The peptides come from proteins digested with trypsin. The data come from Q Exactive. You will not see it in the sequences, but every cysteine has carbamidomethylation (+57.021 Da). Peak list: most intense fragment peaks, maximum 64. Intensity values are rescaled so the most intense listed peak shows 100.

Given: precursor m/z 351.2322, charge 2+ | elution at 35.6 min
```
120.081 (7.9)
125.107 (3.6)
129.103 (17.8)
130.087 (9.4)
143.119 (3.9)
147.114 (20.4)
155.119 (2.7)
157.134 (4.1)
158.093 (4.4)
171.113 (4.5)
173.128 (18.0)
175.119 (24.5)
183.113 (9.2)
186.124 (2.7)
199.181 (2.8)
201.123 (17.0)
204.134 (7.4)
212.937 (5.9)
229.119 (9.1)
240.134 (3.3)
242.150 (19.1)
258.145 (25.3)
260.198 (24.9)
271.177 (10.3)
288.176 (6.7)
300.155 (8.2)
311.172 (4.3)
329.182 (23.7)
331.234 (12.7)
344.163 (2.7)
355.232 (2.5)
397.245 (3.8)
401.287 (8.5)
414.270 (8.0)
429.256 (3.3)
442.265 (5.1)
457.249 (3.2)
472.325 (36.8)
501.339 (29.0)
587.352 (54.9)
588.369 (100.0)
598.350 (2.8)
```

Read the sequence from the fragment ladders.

The precursor at m/z 351.2322 with charge 2+ has a neutral mass of 700.450 Da.

The y ions, taken from the C-terminus, build up from water plus a proton (19.018):
y1 147.114: +128.096 = K
y2 260.198: +113.084 = L/I
y3 331.234: +71.036 = A
y5 501.339: +170.105 = a gap that fits A + V, or G + L/I (order open)
y6 588.369: +87.030 = S
Final y -> MH+: 113.09 = L/I

b ladder, read from the N-terminal end, beginning with a proton (1.007):
b2 201.123: +200.116 = a gap that fits L/I + S, or T + V (order open)
b3 258.145: +57.022 = G
b5 442.265: +184.120 = a gap that fits A + L/I (order open)
From: last b ion; to: whole peptide (MH+ - H2O); difference: 241.18 = a gap that fits K + L/I (order open)

The complement of y 331.234 lies 113.09 from b 258.145: L/I

It matches LSGLALK, which is 700.448 Da by calculation. The steps do not tell L from I, so the letters chosen there are not shown by the ladders.

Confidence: 0.99
Peak identities: y1-H2O 129.10, y1-NH3 130.09, int(GL-CO) 143.12, y1 147.11, int(GL) 171.11, a2 173.13, b2-H2O 183.11, b2 201.12, b3-H2O 240.13, int(GLA) 242.15, b3 258.15, y2 260.20, int(SGLA) 329.18, y3 331.23, int(GLAL) 355.23, a5 414.27, b5 442.27, y5 501.34, y6 588.37